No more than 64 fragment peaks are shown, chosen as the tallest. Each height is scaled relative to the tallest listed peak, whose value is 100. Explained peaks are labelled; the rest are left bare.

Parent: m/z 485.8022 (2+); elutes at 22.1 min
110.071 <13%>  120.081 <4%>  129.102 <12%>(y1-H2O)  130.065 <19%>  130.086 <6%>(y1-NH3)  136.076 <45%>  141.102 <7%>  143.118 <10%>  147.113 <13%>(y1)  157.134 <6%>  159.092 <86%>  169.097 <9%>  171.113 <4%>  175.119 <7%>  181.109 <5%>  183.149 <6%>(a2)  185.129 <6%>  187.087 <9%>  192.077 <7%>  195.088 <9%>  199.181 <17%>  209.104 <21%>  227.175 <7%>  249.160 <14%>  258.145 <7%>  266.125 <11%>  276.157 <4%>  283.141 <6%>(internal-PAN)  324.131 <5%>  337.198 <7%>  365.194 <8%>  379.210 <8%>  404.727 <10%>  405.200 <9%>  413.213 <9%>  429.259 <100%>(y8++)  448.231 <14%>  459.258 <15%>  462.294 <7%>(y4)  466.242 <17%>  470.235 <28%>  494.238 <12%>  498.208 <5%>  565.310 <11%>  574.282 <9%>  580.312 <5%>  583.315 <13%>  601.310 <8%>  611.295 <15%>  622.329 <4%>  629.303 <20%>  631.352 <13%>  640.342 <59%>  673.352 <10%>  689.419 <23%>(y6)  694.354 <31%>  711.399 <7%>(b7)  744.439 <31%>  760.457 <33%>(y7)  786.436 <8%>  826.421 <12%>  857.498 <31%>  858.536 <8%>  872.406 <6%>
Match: IPANITTIK
ID confidence: 99%
Formula: C44H79N11O13
Monoisotopic mass: 969.5859 Da
Error: +4.1 ppm
Share of listed intensity explained: 22%
Bond coverage: 6 of 8
From protein: LUD domain-containing protein (Celly_0574, F0RAL6)
Location: 165-173
Observed mass: 969.590 Da

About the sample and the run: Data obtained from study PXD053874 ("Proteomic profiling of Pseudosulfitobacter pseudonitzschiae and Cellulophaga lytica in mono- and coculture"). The study's record names Cellulophaga lytica and Pseudosulfitobacter pseudonitzschiae. Experimental condition: material: cells from agar colonies; medium: RMAR agar (1.2% agar). Proteins were subjected to digestion with trypsin. Setup: Orbitrap Exploris 480, HCD.